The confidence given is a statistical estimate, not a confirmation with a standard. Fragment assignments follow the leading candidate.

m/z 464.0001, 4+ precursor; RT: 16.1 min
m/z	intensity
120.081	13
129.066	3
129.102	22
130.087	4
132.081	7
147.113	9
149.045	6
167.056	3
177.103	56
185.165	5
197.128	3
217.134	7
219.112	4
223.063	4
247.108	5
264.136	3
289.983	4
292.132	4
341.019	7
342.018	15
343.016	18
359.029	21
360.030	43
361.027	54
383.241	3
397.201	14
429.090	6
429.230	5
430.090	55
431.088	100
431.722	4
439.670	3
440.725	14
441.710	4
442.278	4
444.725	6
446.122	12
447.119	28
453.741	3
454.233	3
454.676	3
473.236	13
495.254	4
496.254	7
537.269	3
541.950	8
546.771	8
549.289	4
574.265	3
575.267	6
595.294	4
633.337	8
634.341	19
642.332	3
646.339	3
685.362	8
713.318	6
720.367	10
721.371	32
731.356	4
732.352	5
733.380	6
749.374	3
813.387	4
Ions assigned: {"y1 +K": 147.113, "y7": 749.374, "y8(2+) +I": 431.722, "y15(3+)": 541.950, "y1-18": 129.102, "y1-17": 130.087, "y5-18": 537.269, "y7-18": 731.356, "y7-17": 732.352}
Proposed peptides:
#1 TKPH[Carbamidomethyl]VNVGTIGHVDHGK, probability 0.15
#2 TK[Carbamidomethyl]PHVNVGTIGHVDHGK, probability 0.15
#3 [Carbamidomethyl]-TKPHVNVGTIGHVDHGK, probability 0.05
The peaks do not settle the modification site.

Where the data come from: Peptides were generated by digestion with trypsin. Measured on LTQ Orbitrap Elite (HCD).